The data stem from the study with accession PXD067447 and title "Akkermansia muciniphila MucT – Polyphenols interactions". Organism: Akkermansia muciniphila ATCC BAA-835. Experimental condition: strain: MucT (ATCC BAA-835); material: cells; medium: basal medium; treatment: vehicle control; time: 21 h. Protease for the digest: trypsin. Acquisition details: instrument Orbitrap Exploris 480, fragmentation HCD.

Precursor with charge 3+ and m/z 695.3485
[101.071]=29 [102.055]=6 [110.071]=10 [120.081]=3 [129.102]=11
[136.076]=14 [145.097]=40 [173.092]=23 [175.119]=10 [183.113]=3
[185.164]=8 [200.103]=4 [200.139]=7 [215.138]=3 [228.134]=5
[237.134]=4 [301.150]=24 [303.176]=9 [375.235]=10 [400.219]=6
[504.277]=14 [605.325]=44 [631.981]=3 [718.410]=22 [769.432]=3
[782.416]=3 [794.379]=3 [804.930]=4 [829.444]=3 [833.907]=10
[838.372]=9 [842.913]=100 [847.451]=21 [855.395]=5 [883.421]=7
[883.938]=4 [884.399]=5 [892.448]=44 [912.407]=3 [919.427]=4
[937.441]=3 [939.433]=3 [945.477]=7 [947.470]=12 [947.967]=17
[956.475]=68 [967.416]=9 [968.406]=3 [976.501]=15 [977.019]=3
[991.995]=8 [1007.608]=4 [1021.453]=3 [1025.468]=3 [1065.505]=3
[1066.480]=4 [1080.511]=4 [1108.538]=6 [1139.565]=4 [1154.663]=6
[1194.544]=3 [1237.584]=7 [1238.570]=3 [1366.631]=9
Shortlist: {"TAQVPREYYEELTETVR": "99%"}
Elemental formula: C91H142N24O32; Theoretical neutral mass: 2083.0222 Da; Error: +0.7 ppm; Explained intensity: 82%; Cleavages seen: 14 of 16; Protein: Uncharacterized protein (Amuc_1473, B2UL22); Location: 350-366; Protein's organism: Akkermansia muciniphila; Order not shown by the fragments: R6-E7, T15-V16
Labelled peaks: 101.071 (imm. Q); 102.055 (imm. E); 136.076 (imm. Y); 145.097 (a2); 173.092 (b2); 175.119 (y1); 200.103 (AQ internal); 200.139 (QV-CO internal); 215.138 (LT internal); 228.134 (QV internal); 301.150 (b3); 375.235 (y3); 400.219 (b4); 504.277 (y4); 605.325 (y5); 718.410 (y6); 782.416 (b7); 794.379 (y12++); 829.444 (y7-H2O); 833.907 (y13-H2O++); 838.372 (PREYYE internal); 842.913 (y13++); 847.451 (y7); 883.938 (y14-NH3++); 892.448 (y14++); 945.477 (b8); 947.470 (y15-H2O++); 947.967 (y15-NH3++); 956.475 (y15++); 976.501 (y8); 991.995 (y16++); 1108.538 (b9); 1139.565 (y9); 1237.584 (b10); 1366.631 (b11)